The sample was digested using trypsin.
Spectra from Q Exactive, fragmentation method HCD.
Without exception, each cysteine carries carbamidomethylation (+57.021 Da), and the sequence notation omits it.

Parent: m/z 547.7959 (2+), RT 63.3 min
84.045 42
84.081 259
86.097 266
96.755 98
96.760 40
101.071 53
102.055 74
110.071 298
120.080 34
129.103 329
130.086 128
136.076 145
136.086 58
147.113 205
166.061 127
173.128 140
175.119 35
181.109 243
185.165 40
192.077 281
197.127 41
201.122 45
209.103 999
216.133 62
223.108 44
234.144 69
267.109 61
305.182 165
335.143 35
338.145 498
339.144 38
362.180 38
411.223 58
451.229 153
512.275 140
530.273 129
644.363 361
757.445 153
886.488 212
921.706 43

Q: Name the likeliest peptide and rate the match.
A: AHEIPLEASK
Confidence in the match: confident, 99%

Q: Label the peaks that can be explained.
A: {"209.103": "b2", "338.145": "b3", "644.363": "y6", "129.103": "y1-H2O", "110.071": "imm H", "86.097": "imm L/I", "84.081": "imm K-NH3", "181.109": "a2", "886.488": "y8", "147.113": "y1", "305.182": "y3", "451.229": "b4", "757.445": "y7", "512.275": "y9(2+)", "530.273": "b5-H2O", "130.086": "y1-NH3", "102.055": "imm E", "234.144": "y2", "216.133": "y2-H2O", "267.109": "internal HE", "411.223": "internal PLEA", "84.045": "imm E-H2O"}

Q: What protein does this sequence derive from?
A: Expressed protein (TRIADDRAFT_56247, B3RXL0, Trichoplax adhaerens), residues 72 to 81.

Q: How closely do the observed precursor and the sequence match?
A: The expected m/z is 547.7957, making the error +0.4 ppm.

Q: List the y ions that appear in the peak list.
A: y1, y2, y3, y6, y7, y8 and y9.

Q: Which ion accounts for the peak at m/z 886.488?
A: What appears at m/z 886.488 is y8, namely the last 8 residues (EIPLEASK), charge 1+.